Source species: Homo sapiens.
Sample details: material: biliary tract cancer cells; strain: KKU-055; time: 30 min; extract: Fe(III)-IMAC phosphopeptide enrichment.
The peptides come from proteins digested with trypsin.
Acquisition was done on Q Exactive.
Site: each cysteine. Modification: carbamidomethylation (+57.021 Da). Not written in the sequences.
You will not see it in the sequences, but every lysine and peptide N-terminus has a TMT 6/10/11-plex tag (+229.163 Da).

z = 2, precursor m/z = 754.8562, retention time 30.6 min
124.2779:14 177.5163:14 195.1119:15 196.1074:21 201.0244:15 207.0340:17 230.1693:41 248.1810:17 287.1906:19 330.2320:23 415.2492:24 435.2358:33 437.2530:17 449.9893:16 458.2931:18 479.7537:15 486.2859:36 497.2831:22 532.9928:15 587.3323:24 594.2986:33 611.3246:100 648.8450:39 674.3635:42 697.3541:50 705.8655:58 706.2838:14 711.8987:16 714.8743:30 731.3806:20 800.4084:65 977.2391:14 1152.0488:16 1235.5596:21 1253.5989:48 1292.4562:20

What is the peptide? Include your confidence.
GAGATSGS(ph)PPAGRN (prob. 0.98)

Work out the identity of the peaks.
611.3246 = y6; 287.1906 = b1 +G; 415.2492 = b3 +AG; 486.2859 = b4 +A; 587.3323 = b5 +T; 674.3635 = b6 +S; 731.3806 = b7 +G; 594.2986 = y6-NH3; 800.4084 = b8-H3PO4; 330.2320 = a2; 458.2931 = a4; 705.8655 = precursor-H3PO4++; 195.1119 = int(PP); 230.1693 = whole tag

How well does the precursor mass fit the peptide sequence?
The error is -0.3 ppm relative to the theoretical m/z of 754.8564.

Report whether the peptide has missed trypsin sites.
The enzyme failed to cut after R13, giving a count of 1.